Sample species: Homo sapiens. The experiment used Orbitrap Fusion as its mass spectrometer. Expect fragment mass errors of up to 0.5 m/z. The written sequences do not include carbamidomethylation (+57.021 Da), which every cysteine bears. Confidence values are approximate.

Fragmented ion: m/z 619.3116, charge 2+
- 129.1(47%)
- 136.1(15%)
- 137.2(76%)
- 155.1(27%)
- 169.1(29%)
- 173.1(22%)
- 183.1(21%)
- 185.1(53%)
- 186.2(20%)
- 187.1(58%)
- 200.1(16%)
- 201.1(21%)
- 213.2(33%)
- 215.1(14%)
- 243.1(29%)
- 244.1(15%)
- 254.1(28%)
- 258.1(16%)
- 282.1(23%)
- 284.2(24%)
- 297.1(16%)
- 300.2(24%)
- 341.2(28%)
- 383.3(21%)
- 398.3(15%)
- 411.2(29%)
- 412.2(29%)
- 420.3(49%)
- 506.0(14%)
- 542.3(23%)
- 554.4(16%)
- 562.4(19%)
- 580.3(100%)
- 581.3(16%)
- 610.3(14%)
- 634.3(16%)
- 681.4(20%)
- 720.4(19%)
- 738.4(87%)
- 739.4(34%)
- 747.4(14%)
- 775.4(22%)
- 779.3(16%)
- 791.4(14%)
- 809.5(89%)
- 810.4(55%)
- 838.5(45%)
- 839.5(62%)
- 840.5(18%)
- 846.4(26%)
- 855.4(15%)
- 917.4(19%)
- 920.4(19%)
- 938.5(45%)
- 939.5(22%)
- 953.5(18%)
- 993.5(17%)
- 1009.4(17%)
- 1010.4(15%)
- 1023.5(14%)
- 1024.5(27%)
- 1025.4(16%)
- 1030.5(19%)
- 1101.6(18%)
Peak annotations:
137.2  y1-H2O
155.1  y1
169.1  b2-H2O
187.1  b2
282.1  b3-H2O
284.2  y2
300.2  b3
341.2  y3
411.2  b4-H2O
412.2  y4
562.4  y6-H2O
580.3  y6
581.3  y6 isotope
610.3  parent-H2O++
681.4  y7
720.4  y8-H2O
738.4  y8
739.4  y8 isotope
791.4  y9-H2O
809.5  y9
810.4  y9 isotope
920.4  y10-H2O
938.5  y10
939.5  y10 isotope
Interpretation: EGLEAGTPAAGEK(+8) 0.99
Modified residues: a heavy SILAC label on K13 | Theoretical neutral mass: 1236.6077 Da | Matched intensity: 50% | Source protein: Mediator of RNA polymerase II transcription subunit 24 (MED24, O75448) | Location: 144-156 | Protein's organism: Homo sapiens | Residues whose order the peaks leave open: E1-G2, P8-A9